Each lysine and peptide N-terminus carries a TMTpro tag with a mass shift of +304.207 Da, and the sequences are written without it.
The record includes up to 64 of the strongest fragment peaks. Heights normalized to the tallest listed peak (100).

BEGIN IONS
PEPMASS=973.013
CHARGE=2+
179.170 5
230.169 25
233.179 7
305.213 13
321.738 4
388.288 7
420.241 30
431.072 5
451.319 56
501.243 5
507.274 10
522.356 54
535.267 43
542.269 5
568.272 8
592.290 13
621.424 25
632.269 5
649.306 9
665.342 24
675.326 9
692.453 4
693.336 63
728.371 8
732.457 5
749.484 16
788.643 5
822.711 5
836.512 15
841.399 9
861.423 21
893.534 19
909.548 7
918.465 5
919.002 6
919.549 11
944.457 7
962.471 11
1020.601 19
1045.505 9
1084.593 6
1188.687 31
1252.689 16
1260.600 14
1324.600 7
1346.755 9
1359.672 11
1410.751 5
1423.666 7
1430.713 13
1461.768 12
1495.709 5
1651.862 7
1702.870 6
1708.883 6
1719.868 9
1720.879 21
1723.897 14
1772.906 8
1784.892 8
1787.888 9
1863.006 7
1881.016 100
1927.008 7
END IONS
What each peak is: y1 +K (451.32), y2 +A (522.36), y3 +V (621.42), y4 +Q (749.48), y5 +S (836.51), y7 +TM(ox) (1084.59), y9 +PA (1252.69), y11 +GT (1410.75), b1 +D (420.24), b2 +D (535.27), b3 +G (592.29), b4 +T (693.34), b6 +PA (861.42), b7 +T (962.47), b10 +M(ox)SQ (1324.60), b11 +V (1423.67), y4-NH3 (732.46), y6-CH4SO (919.55), y7-CH4SO (1020.60), y9-CH4SO (1188.69), y11-CH4SO (1346.76), b4-H2O (675.33), b7-H2O (944.46), b8-CH4SO (1045.51), b10-CH4SO (1260.60), b11-CH4SO (1359.67), b12-CH4SO (1430.71), a2 (507.27), a4 (665.34), int(PATM(ox)SQ) (632.27), whole tag (305.21)
Call: DDGTPATM(ox)SQVAK
Certainty: confident
PTMs: oxidation on M8
Molecular formula: C69[13C]14H139N17[15N]4O29S
Bond coverage: 11 of 12
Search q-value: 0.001
From protein: Cytochrome c1, heme protein, mitochondrial (Cyc1, Q9D0M3)
Protein positions: 256-268
Taxon: Mus musculus
Observed mass: 1944.011 Da
Order taken from the database: P5-A6

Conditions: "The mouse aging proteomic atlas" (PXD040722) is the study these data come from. The sample was sourced from Mus musculus. Recorded for this sample: strain: C57BL/6J; genotype: wild type; mixed in run: ages 6, 15, 24 and 30 months. The digest was prepared with trypsin. Source instrument: Orbitrap Fusion Lumos.